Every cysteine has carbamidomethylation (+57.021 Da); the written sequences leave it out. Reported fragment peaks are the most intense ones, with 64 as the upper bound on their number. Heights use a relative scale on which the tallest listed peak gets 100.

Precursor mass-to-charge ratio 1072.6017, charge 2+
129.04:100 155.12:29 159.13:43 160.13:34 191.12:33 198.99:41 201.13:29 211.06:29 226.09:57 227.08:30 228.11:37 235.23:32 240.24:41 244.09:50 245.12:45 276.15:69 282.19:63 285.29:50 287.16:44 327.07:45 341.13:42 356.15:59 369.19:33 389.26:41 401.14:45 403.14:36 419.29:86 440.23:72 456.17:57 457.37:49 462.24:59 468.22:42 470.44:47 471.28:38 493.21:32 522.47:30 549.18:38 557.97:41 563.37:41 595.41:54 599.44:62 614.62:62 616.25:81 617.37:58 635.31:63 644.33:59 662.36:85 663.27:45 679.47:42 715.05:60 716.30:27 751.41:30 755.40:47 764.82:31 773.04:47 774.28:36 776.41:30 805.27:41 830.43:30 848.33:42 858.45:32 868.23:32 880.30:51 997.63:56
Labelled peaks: y(2) +EK at 276.15, y(3) +L at 389.26, y(5) +NL at 616.25, b(2) +KD at 244.09, b(4) +FA at 462.24, b(5) +S at 549.18, b(6) +I at 662.36, y(1)-H2O at 129.04, b(2)-H2O at 226.09, b(6)-H2O at 644.33, b(8)-H2O at 858.45, b(6) M+1 at 663.27
Top hit: KDFASILTNASPLAVNLLEK, almost certain
Mods: none | Formula: C97H162N24O30 | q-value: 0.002

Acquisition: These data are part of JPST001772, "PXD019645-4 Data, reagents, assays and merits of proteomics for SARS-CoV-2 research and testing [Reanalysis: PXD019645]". Peptides were produced with trypsin as the protease. Instrument = Orbitrap Fusion Lumos. Fragment tolerance: 0.5 m/z.